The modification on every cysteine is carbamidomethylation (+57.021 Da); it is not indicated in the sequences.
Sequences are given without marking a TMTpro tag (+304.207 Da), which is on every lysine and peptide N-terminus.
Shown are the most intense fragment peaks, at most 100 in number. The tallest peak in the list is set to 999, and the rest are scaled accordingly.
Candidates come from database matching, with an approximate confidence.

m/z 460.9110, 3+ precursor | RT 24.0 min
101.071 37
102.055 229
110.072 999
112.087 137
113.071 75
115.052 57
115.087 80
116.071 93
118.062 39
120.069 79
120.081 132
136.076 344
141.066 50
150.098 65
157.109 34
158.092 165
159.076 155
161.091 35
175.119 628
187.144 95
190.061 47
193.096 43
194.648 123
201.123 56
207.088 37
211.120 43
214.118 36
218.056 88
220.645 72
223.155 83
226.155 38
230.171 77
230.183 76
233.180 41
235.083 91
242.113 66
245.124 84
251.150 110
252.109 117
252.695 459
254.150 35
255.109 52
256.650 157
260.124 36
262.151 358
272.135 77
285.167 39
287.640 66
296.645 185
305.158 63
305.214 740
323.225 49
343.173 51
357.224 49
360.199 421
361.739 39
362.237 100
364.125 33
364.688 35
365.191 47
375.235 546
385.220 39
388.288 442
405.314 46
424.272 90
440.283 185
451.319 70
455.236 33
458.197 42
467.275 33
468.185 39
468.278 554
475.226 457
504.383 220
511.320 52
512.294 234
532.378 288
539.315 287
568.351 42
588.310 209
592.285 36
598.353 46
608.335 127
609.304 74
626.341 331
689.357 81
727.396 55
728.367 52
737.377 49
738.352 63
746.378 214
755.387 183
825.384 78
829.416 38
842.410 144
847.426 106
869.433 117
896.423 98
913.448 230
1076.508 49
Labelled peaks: y1+ = 175.12 | y2+ = 262.15 | y3+ = 375.24 | y4+ = 512.29 | y4++ = 256.65 | y7+ = 842.41 | y8+ = 913.45 | b1+ = 468.28 | b2+ = 539.32 | b3+ = 626.34 | b4+ = 755.39 | b5+ = 869.43 | y1-H2O+ = 157.11 | y1-NH3+ = 158.09 | y2-NH3+ = 245.12 | y3-H2O+ = 357.22 | y5-NH3+ = 609.30 | y5-NH3++ = 305.16 | y6-NH3+ = 738.35 | y7-NH3+ = 825.38 | y8-NH3+ = 896.42 | b3-H2O+ = 608.34 | b4-H2O+ = 737.38 | a1+ = 440.28 | a2+ = 511.32 | a3+ = 598.35 | a4+ = 727.40 | parent-NH3+++ = 455.24 | int AS-H2O = 141.07 | int AS = 159.08 | int LS = 201.12 | int HL-CO = 223.16 | int HL = 251.15 | int NH = 252.11 | int NHL = 365.19 | int SENH = 468.19 | imm. E = 102.06 | imm. H = 110.07 | imm. R-NH3 = 112.09 | imm. Y = 136.08 | cleaved tag = 305.21
Shortlist:
* YASENHLSR | 99%
Formula: C53[13C]7H94N16[15N]2O19
Mass error: -0.5 ppm
Intensity explained: 58%
From protein: Transmembrane 4 L6 family member 1 (TM4SF1, P30408)
Position in protein: 37-45
Measured neutral mass: 1379.711 Da

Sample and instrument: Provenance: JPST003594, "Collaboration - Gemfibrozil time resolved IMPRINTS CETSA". Species sampled: Homo sapiens. The sample: strain: PC3; fraction: 5. Proteins were proteolysed with trypsin. Data were collected with HCD fragmentation on Q Exactive.